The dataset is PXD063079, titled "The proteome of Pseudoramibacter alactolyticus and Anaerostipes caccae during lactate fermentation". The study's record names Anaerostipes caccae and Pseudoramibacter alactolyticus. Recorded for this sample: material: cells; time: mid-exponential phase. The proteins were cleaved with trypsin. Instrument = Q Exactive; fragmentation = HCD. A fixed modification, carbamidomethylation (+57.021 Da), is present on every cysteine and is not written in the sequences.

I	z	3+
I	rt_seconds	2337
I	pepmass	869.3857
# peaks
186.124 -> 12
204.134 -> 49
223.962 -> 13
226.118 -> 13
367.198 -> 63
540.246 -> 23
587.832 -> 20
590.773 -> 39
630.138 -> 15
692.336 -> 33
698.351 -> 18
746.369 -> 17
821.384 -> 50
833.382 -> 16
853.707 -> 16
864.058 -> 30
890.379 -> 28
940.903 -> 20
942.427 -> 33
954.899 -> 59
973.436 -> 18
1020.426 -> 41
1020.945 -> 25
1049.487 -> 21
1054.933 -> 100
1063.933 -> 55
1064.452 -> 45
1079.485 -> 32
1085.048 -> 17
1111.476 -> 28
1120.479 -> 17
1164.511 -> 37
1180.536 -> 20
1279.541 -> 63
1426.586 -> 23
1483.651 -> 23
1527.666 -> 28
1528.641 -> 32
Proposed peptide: RVYTGDEIN(+0.98)DDFTHDEMSIYGK
Chance of being right: 98%
Monoisotopic mass: 2605.1279 Da | Share of listed intensity explained: 71% | Source protein: Glycolate oxidase, subunit GlcD (ANACAC_01345, B0MCQ3) | Species: Anaerostipes caccae | Observed mass: 2605.135 Da | Order not shown by the fragments: R1-D6, I8-N9, G21-K22
Peak labels:
  204.134 y2 +GK
  367.198 y3 +Y
  698.351 y6 +MSI
  942.427 y8 +DE
  1079.485 y9 +H
  540.246 y9++
  1180.536 y10 +T
  590.773 y10++
  692.336 b6
  821.384 b7 +E
  1049.487 b9 +IN(+0.98)
  1164.511 b10 +D
  1279.541 b11 +D
  1527.666 b13 +FT
  890.379 b15++ +HD
  954.899 b16++ +E
  1020.426 b17++ +M
  1063.933 b18++ +S
  1120.479 b19++ +I
  186.124 y2-H2O
  1054.933 b18-H2O++
  1111.476 b19-H2O++